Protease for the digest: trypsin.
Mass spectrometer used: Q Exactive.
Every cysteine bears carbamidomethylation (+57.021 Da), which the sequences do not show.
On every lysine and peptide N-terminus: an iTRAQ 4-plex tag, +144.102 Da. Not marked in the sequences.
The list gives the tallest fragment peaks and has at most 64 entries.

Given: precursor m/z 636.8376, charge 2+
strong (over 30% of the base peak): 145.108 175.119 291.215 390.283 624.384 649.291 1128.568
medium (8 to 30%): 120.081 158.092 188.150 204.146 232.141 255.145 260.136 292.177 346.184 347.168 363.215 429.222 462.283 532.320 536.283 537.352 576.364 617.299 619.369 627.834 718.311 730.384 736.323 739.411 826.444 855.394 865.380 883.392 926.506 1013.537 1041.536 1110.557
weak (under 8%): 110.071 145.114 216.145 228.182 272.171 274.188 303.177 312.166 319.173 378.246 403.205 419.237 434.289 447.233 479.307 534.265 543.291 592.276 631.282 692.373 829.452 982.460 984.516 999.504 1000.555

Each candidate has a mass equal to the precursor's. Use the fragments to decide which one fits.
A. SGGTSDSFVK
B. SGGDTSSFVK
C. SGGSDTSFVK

A, SGGTSDSFVK.

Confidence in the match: very high, 99%
Peak labels: [(291.215, "y1"), (390.283, "y2"), (537.352, "y3"), (624.384, "y4"), (739.411, "y5"), (826.444, "y6"), (984.516, "y8"), (1041.536, "y9"), (232.141, "b1"), (346.184, "b3"), (447.233, "b4"), (534.265, "b5"), (649.291, "b6"), (736.323, "b7"), (883.392, "b8"), (982.460, "b9"), (274.188, "y1-NH3"), (429.222, "b4-H2O"), (631.282, "b6-H2O"), (718.311, "b7-H2O"), (865.380, "b8-H2O"), (204.146, "a1"), (419.237, "a4"), (855.394, "a8"), (627.834, "parent-H2O(2+)"), (120.081, "immonium F"), (145.108, "intact tag")]